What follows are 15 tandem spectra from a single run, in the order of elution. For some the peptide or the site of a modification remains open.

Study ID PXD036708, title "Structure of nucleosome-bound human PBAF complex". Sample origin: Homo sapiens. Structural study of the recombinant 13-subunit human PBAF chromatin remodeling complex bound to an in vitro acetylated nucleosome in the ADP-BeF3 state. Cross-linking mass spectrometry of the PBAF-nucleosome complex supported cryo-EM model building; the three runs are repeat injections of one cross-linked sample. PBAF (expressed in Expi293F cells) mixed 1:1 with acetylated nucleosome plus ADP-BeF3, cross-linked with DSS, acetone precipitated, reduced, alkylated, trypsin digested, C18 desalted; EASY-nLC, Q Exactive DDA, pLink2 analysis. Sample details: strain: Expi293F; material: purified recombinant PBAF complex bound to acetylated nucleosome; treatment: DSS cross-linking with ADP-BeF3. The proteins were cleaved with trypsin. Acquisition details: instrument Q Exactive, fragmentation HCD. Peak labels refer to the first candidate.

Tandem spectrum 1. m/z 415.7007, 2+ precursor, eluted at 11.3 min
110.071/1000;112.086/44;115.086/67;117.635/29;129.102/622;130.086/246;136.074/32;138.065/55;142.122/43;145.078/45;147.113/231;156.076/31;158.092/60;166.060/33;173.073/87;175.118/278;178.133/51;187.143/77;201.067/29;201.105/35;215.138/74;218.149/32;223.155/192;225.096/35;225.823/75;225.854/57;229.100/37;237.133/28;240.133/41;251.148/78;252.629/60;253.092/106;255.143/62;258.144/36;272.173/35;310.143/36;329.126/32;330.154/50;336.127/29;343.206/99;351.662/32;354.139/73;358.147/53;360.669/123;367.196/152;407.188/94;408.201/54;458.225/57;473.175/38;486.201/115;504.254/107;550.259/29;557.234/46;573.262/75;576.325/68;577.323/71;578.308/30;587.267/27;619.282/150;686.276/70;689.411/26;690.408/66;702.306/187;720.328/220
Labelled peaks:
175.118,y1
272.173,y2
343.206,y3
573.262,y5
702.306,y6
351.662,y6^2
258.144,b2
158.092,y1-17
255.143,y2-17
240.133,b2-18
407.188,p-17^2
112.086,imm(R-17)
Proposed peptide: KEDDAPR (98%)
Elemental formula: C33H55N11O14
Mass error: -7.4 ppm
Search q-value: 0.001
Measured neutral mass: 829.387 Da

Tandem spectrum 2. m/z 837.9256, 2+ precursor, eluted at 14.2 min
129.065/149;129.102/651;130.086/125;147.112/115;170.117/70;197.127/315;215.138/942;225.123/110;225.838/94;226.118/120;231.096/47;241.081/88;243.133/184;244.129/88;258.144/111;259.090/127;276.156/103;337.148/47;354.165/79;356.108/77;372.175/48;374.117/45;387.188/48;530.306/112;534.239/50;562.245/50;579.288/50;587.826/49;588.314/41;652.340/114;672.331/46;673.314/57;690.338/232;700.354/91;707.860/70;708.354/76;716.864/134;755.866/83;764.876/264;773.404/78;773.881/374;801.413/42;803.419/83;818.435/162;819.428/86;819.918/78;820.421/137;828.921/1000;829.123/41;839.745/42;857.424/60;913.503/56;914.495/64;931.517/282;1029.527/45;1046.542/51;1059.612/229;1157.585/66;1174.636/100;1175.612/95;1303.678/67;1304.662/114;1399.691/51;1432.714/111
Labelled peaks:
147.112,y1
276.156,y2
1174.636,y9
587.826,y9^2
1303.678,y10
652.340,y10^2
1432.714,y11
716.864,y11^2
243.133,b2
372.175,b3
1399.691,b11
700.354,b11^2
764.876,b12^2
129.102,y1-18
130.086,y1-17
258.144,y2-18
387.188,y3-18
707.860,y11-18^2
708.354,y11-17^2
225.123,b2-18
354.165,b3-18
755.866,b12-18^2
215.138,a2
828.921,p-18^2
231.096,internal EE-28
241.081,internal EE-18
259.090,internal EE
Proposed peptide: IEEEEK(+57.02)LSRVEEK (25%); else IEEEE(+57.02)KLSRVEEK (10%); else none of these (65%)
These differ only in where the modification sits.
Measured neutral mass: 1673.837 Da

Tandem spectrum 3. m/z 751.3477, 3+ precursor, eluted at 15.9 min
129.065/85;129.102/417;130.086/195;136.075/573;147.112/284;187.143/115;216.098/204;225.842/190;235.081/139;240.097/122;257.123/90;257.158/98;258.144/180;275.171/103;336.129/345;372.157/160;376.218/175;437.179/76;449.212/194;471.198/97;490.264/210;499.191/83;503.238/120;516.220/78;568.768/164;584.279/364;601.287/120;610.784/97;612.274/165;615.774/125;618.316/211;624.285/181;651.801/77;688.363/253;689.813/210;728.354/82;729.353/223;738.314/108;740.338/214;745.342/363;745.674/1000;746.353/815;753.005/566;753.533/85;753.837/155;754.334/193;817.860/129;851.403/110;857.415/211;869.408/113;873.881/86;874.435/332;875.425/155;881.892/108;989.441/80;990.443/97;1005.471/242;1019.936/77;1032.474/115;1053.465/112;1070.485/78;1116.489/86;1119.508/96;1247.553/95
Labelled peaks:
147.112,y1
275.171,y2
376.218,y3
490.264,y4
618.316,y5
874.435,y7
1005.471,y8
503.238,y8^2
610.784,y10^2
449.212,b4
612.274,b5
869.408,b7
1032.474,b8
1119.508,b9
1247.553,b10
624.285,b10^2
689.813,b11^2
753.837,b12^2
817.860,b13^2
881.892,b14^2
989.441,b16^2
1053.465,b17^2
129.102,y1-18
130.086,y1-17
257.158,y2-18
258.144,y2-17
601.287,y5-17
729.353,y6-17
857.415,y7-17
1116.489,y9-17
851.403,b7-18
615.774,b10-17^2
187.143,a2
584.279,a5
745.342,p-18^3
745.674,p-17^3
216.098,internal SQ
235.081,internal D(-18.01)H
257.123,internal QQ
336.129,internal TD(-18.01)H
499.191,internal TD(-18.01)HY
516.220,internal QMQQ
136.075,imm(Y)
754.334,b12^2 iso1
Proposed peptide: ITD(-18.01)HYKEYSQMQQQNTQK (50%); else IT(-18.01)DHYKEYSQMQQQNTQK (40%)
These differ only in where the modification sits.
Measured neutral mass: 2251.021 Da

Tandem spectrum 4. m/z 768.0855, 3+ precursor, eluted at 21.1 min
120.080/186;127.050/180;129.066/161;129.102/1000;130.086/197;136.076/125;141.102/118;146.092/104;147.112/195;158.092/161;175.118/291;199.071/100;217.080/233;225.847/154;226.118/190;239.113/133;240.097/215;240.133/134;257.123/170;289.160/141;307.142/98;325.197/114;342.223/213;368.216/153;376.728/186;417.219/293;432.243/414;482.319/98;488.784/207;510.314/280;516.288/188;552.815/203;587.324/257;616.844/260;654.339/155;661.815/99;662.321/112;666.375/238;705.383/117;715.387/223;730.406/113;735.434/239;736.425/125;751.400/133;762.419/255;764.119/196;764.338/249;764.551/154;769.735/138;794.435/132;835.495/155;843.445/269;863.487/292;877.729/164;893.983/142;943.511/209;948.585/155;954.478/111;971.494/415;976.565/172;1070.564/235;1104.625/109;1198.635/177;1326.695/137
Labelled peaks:
175.118,y1
289.160,y2
417.219,y3
516.288,y4
587.324,y5
715.387,y6
843.445,y7
971.494,y8
1070.564,y9
1198.635,y10
1326.695,y11
342.223,b2
510.314,b4
368.216,b6^2
863.487,b7
432.243,b7^2
976.565,b8
488.784,b8^2
1104.625,b9
552.815,b9^2
616.844,b10^2
666.375,b11^2
730.406,b12^2
794.435,b13^2
893.983,b15^2
943.511,b16^2
158.092,y1-17
954.478,y8-17
325.197,b2-17
482.319,a4
226.118,internal PQ
257.123,internal QQ
Proposed peptide: (+57.02)-KRPAPQQIQQVQQQAVQNR (70%); else none of these (30%)
Measured neutral mass: 2301.235 Da

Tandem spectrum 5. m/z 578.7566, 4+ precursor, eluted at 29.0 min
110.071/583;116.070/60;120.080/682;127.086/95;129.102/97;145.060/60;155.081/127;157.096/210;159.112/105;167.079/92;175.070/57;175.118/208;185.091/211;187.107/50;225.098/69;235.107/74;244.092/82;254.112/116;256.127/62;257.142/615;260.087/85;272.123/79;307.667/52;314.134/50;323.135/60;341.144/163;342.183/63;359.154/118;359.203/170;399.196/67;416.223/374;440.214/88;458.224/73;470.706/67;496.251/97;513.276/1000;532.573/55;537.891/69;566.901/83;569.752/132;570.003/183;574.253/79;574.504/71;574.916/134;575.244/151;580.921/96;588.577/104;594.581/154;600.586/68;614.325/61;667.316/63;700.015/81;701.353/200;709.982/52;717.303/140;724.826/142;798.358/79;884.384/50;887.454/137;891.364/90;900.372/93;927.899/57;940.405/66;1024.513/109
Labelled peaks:
175.118,y1
359.203,y3
416.223,y4
513.276,y5
257.142,y5^2
614.325,y6
307.667,y6^2
701.353,y7
887.454,y9
1024.513,y10
667.316,y13^2
724.826,y14^2
798.358,y15^2
532.573,y15^3
884.384,y17^2
927.899,y18^2
709.982,y21^3
185.091,b2
272.123,b3
359.154,b4
458.224,b5
717.303,b8
537.891,b16^3
566.901,b17^3
900.372,b18^2
600.586,b18^3
399.196,y4-17
496.251,y5-17
167.079,b2-18
254.112,b3-18
341.144,b4-18
440.214,b5-18
891.364,b18-18^2
157.096,a2
574.253,p-18^4
574.504,p-17^4
127.086,internal PG-28
145.060,internal SG
155.081,internal PG
159.112,internal SV-28
175.070,internal SS
187.107,internal SV
225.098,internal HS
256.127,internal TPG
260.087,internal SGD
110.071,imm(H)
120.080,imm(F)
Proposed peptide: PSSSVSGDFDDGHHSVSTPGPSR (99%)
Elemental formula: C95H142N30O38
Mass error: -5.5 ppm
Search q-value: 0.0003
Measured neutral mass: 2310.997 Da

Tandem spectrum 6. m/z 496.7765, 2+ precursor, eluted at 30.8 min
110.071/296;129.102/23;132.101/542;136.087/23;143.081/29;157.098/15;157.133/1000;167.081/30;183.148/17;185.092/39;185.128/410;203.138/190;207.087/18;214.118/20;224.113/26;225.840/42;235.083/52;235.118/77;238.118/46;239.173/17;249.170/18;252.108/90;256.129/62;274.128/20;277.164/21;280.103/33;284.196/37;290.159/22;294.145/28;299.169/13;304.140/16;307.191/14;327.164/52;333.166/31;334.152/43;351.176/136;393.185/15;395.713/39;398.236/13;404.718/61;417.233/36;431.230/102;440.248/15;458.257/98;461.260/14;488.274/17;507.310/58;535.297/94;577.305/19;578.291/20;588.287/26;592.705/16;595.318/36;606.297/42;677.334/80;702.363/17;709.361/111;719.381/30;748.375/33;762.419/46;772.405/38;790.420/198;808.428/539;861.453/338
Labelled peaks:
132.101,y1
203.138,y2
458.257,y5
595.318,y6
709.361,y7
808.428,y8
404.718,y8^2
461.260,y9^2
185.128,b2
284.196,b3
398.236,b4
535.297,b5
719.381,b7
790.420,b8
395.713,b8^2
861.453,b9
431.230,b9^2
440.248,y5-18
577.305,y6-18
772.405,b8-18
157.133,a2
762.419,a8
143.081,internal AA
157.098,internal PS-28
167.081,internal PS-18
185.092,internal PS
214.118,internal VN
224.113,internal NH-28
235.118,internal HP
238.118,internal PSA-18
252.108,internal NH
256.129,internal PSA
327.164,internal PSAA
351.176,internal VNH
393.185,internal HPSA
110.071,imm(H)
Proposed peptide: AIVNHPSAAL (99%)
Elemental formula: C44H73N13O13
Mass error: -6.7 ppm
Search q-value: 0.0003
Measured neutral mass: 991.538 Da

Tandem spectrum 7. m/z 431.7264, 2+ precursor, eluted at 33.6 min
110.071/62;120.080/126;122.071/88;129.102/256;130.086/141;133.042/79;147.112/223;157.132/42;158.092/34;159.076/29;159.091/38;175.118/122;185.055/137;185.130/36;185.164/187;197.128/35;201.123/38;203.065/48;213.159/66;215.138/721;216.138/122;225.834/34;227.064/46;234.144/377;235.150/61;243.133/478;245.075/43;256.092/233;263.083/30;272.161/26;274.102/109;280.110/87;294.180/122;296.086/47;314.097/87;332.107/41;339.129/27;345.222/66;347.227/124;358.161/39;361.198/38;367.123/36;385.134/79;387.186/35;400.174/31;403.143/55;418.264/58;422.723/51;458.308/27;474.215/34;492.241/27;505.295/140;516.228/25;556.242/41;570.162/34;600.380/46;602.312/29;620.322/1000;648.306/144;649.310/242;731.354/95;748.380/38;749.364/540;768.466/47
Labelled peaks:
147.112,y1
234.144,y2
347.227,y3
418.264,y4
505.295,y5
620.322,y6
749.364,y7
243.133,b2
358.161,b3
516.228,b5
129.102,y1-18
130.086,y1-17
201.123,y4-17^2
602.312,y6-18
731.354,y7-18
215.138,a2
422.723,p-18^2
159.076,internal SA
185.055,internal DS-18
203.065,internal DS
227.064,internal ED-18
245.075,internal ED
256.092,internal DSA-18
272.161,internal SAL
274.102,internal DSA
314.097,internal EDS-18
332.107,internal EDS
387.186,internal DSAL
403.143,internal EDSA
Proposed peptide: LEDSALSK (99%)
Elemental formula: C36H63N9O15
Mass error: -7.1 ppm
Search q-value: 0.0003
Measured neutral mass: 861.438 Da

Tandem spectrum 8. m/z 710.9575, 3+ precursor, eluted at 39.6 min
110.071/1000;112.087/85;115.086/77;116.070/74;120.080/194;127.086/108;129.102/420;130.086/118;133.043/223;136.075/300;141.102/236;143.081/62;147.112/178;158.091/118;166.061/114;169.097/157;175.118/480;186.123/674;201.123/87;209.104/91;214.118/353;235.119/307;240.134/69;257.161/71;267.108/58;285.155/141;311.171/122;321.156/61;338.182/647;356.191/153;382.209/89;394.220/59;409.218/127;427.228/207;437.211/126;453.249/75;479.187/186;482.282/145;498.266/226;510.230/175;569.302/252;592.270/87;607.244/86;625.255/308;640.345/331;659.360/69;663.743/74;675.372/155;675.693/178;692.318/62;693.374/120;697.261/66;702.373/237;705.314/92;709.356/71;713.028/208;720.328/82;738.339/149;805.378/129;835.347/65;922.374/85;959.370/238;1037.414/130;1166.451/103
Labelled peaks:
175.118,y1
338.182,y2
510.230,y4
625.255,y5
738.339,y6
835.347,y7
922.374,y8
1037.414,y9
1166.451,y10
663.743,y11^2
959.370,y16^2
214.118,b2
311.171,b3
805.378,b7
697.261,b12^2
158.091,y1-17
321.156,y2-17
607.244,y5-18
720.328,y6-18
186.123,a2
235.119,internal PH
267.108,internal HE
479.187,internal PHED
592.270,internal PHEDI
110.071,imm(H)
112.087,imm(R-17)
133.043,imm(C(cam))
136.075,imm(Y)
Proposed peptide: NVPHEDIC(+57.02)EDSD(-18.01)IDGDYR (75%); else NVPHEDIC(+57.02)EDS(-18.01)DIDGDYR (10%); else none of these (15%)
These differ only in where the modification sits.
Measured neutral mass: 2129.851 Da

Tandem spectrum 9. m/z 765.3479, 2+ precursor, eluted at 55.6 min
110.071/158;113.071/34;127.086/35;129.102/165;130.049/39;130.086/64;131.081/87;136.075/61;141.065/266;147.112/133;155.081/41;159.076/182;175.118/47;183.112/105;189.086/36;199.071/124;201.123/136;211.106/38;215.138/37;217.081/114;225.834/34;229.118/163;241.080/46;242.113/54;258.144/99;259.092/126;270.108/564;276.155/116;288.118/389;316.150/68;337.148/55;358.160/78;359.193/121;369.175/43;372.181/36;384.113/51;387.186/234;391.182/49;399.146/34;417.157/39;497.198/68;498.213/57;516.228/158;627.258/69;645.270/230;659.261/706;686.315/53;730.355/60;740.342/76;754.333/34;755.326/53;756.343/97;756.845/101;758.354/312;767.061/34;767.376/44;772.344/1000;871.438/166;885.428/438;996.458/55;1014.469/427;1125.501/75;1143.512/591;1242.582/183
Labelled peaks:
147.112,y1
276.155,y2
391.182,y3
659.261,y6
772.344,y7
885.428,y8
1014.469,y9
1143.512,y10
1242.582,y11
686.315,y12^2
159.076,b2
288.118,b3
387.186,b4
516.228,b5
645.270,b6
758.354,b7
871.438,b8
129.102,y1-18
130.086,y1-17
258.144,y2-18
754.333,y7-18
996.458,y9-18
1125.501,y10-18
141.065,b2-18
270.108,b3-18
369.175,b4-18
498.213,b5-18
627.258,b6-18
740.342,b7-18
131.081,a2
359.193,a4
730.355,a7
756.343,p-18^2
183.112,internal LD(-18.01)-28
189.086,internal SE-28
199.071,internal SE-18
201.123,internal EV-28
211.106,internal LD(-18.01)
217.081,internal SE
229.118,internal EV
241.080,internal EE-18
259.092,internal EE
316.150,internal SEV
358.160,internal EVE
384.113,internal D(-18.01)GND
756.845,p-18^2 iso1
Proposed peptide: ASEVEEILD(-18.01)GNDEK (80%); else none of these (20%)
Measured neutral mass: 1528.681 Da

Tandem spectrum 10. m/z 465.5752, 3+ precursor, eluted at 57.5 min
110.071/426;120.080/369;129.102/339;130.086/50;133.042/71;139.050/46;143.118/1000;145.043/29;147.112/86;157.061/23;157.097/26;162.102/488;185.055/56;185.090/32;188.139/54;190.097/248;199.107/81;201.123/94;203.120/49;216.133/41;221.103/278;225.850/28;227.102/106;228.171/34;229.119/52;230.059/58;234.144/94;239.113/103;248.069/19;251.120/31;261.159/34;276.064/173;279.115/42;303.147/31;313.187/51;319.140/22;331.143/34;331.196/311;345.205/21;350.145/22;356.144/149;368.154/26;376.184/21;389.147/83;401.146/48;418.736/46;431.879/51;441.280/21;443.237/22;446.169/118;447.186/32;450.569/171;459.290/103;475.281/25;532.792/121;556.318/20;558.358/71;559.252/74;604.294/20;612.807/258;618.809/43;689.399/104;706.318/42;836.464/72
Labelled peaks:
147.112,y1
234.144,y2
331.196,y3
459.290,y4
558.358,y5
689.399,y6
345.205,y6^2
836.464,y7
418.736,y7^2
475.281,y8^2
532.792,y9^2
612.807,y10^2
331.143,b2
446.169,b3
559.252,b4
706.318,b5
129.102,y1-18
130.086,y1-17
216.133,y2-18
313.187,y3-18
157.097,y3-18^2
441.280,y4-18
604.294,y10-17^2
143.118,a1
303.147,a2
185.090,internal PS
201.123,internal DL-28
228.171,internal VK
229.119,internal DL
248.069,internal C(+57.02)D-28
251.120,internal FM-28
261.159,internal LF
276.064,internal C(+57.02)D
279.115,internal FM
376.184,internal DLF
389.147,internal C(+57.02)DL
120.080,imm(F)
133.042,imm(C(cam))
Proposed peptide: (+57.02)-LC(+57.02)DLFMVKPSK (90%)
Elemental formula: C62H103N15O17S2
Mass error: -4.3 ppm
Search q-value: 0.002
Measured neutral mass: 1393.704 Da

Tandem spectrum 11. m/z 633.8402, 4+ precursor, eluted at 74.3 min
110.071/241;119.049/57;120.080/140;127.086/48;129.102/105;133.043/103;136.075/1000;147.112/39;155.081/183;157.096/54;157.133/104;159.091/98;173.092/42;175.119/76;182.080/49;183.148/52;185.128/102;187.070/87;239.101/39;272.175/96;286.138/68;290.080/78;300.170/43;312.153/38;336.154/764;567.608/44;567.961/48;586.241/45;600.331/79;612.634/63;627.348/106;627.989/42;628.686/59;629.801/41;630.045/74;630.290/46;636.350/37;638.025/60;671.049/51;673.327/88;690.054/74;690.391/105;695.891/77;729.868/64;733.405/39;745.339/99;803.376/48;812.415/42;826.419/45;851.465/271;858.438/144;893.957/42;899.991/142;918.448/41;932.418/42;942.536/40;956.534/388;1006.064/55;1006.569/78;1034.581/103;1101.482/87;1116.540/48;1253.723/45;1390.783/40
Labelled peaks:
182.080,y1
239.101,y2
336.154,y3
1253.723,b12
1390.783,b13
695.891,b13^2
851.465,b16^2
899.991,b17^2
600.331,b17^3
956.534,b18^2
638.025,b18^3
1006.064,b19^2
671.049,b19^3
1034.581,b20^2
690.054,b20^3
127.086,internal PG-28
129.102,internal VG-28
155.081,internal PG
157.096,internal VG
187.070,internal GE
286.138,internal VGE
312.153,internal PVD
110.071,imm(H)
136.075,imm(Y)
690.391,b20^3 iso1
1006.569,b19^2 iso1
Proposed peptide: RKPDGTTTLGLLHPVDPIVGEPGY (90%)
Elemental formula: C114H182N30O35
Mass error: -2.6 ppm
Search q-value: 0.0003
Measured neutral mass: 2531.332 Da

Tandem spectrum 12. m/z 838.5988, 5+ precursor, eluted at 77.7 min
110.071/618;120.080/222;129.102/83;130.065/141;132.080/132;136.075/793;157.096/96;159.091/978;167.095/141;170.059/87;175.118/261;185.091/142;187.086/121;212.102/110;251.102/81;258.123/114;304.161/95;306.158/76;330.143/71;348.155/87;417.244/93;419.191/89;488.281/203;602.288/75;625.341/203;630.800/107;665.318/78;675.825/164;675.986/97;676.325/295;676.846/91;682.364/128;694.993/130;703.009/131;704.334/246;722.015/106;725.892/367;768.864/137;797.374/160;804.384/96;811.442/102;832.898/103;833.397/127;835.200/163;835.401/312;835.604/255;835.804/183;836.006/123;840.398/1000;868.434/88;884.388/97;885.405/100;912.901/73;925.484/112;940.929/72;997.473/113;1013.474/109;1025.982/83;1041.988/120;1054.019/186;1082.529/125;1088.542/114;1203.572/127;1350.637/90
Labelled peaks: none
Proposed peptide: no peptide assigned
Measured neutral mass: 4187.958 Da

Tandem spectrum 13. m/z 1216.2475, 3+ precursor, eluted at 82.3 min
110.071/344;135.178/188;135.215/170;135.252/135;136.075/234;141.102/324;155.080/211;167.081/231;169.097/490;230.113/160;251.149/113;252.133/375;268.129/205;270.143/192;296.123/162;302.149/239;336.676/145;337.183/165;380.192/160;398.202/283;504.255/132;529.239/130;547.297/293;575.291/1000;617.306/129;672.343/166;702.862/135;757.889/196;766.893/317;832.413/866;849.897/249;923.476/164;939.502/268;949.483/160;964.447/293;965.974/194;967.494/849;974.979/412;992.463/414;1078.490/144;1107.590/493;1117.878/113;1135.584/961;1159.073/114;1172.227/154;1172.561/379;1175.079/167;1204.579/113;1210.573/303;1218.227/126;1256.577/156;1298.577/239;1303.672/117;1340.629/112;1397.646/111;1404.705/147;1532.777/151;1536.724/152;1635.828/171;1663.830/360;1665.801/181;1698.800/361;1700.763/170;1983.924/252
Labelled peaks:
296.123,y2
617.306,y5
964.447,y8
1078.490,y9
1298.577,y11
1397.646,y12
1698.800,y15
849.897,y15^2
1983.924,y18
992.463,y18^2
1256.577,y23^2
1340.629,y25^2
1536.724,y29^2
504.255,b4
575.291,b5
672.343,b6
336.676,b6^2
967.494,b9
1135.584,b11
1303.672,b13
702.862,b14^2
1532.777,b15
766.893,b15^2
1663.830,b16
832.413,b16^2
974.979,b19^2
1175.079,b23^2
949.483,b9-18
757.889,b15-18^2
965.974,b19-18^2
547.297,a5
939.502,a9
1107.590,a11
1635.828,a16
1210.573,p-17^3
141.102,internal AP-28
155.080,internal PG
169.097,internal AP
230.113,internal TQ
251.149,internal HL
252.133,internal TPA-18
270.143,internal TPA
302.149,internal PGF
337.183,internal PAPA
398.202,internal PATQ
529.239,internal PATQM
110.071,imm(H)
136.075,imm(Y)
Proposed peptide: RPSYAPPPTPAPATQMPSTPGFVGYNPYSHLAYN (90%)
Elemental formula: C168H240N42O48S
Mass error: -4.0 ppm
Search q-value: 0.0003
Measured neutral mass: 3645.721 Da

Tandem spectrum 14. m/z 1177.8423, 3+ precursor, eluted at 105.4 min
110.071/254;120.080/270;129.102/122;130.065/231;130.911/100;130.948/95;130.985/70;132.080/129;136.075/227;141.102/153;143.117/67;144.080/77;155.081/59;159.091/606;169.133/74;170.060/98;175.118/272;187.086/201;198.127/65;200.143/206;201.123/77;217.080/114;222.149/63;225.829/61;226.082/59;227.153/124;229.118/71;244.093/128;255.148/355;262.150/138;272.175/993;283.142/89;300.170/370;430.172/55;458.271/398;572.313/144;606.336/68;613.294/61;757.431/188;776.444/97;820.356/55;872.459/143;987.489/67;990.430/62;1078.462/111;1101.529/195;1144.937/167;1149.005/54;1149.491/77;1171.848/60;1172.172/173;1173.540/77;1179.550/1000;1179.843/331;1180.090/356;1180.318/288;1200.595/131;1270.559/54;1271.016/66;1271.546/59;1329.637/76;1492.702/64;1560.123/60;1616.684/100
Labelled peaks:
175.118,y1
262.150,y2
458.271,y4
572.313,y5
757.431,y6
872.459,y7
987.489,y8
1101.529,y9
1200.595,y10
1329.637,y11
1492.702,y12
990.430,y16^2
1616.684,y26^2
300.170,b2
272.175,a2
1171.848,p-18^3
1172.172,p-17^3
201.123,internal LD-28
217.080,internal DT
226.082,internal NE-18
229.118,internal LD
244.093,internal NE
430.172,internal NEW
120.080,imm(F)
136.075,imm(Y)
159.091,imm(W)
Proposed peptide: WILDTDTFNEWMNEEDYEVNDDK(+57.02)NPVSR (75%); else none of these (25%)
Measured neutral mass: 3530.505 Da

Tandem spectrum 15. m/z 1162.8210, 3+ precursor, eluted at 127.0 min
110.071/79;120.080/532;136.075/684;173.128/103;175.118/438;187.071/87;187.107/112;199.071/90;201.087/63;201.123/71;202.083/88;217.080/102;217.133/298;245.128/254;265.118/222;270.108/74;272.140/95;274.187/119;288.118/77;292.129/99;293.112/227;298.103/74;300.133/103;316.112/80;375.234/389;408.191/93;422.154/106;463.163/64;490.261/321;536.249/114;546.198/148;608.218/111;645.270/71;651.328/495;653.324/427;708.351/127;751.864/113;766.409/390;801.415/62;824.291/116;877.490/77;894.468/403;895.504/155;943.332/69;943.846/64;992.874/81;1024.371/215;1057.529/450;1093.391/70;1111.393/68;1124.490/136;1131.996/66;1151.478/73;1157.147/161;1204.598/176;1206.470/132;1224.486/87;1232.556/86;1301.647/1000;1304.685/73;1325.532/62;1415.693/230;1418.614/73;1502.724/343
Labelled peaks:
175.118,y1
274.187,y2
375.234,y3
490.261,y4
653.324,y5
766.409,y6
894.468,y7
1057.529,y8
1204.598,y9
1301.647,y10
651.328,y10^2
1415.693,y11
708.351,y11^2
1502.724,y12
751.864,y12^2
1131.996,y18^2
293.112,b2
422.154,b3
608.218,b5
824.291,b7
1024.371,b9
1111.393,b10
1224.486,b11
1325.532,b12
1093.391,b10-18
1206.470,b11-18
265.118,a2
1157.147,p-17^3
173.128,internal SI-28
187.071,internal EG
187.107,internal VS
199.071,internal ES-18
201.087,internal EA
201.123,internal SI
202.083,internal SN
217.080,internal ES
217.133,internal PF-28
245.128,internal PF
270.108,internal SEA-18
288.118,internal SEA
292.129,internal YQ
298.103,internal EEG-18
316.112,internal EEG
408.191,internal PFY
536.249,internal PFYQ
120.080,imm(F)
136.075,imm(Y)
Proposed peptide: YEEGESEAESITS(+79.97)FMDVSNPFYQLYDTVR (85%); else none of these (15%)
Elemental formula: C150H217N34O58PS
Mass error: -3.5 ppm
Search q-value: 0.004
Measured neutral mass: 3485.441 Da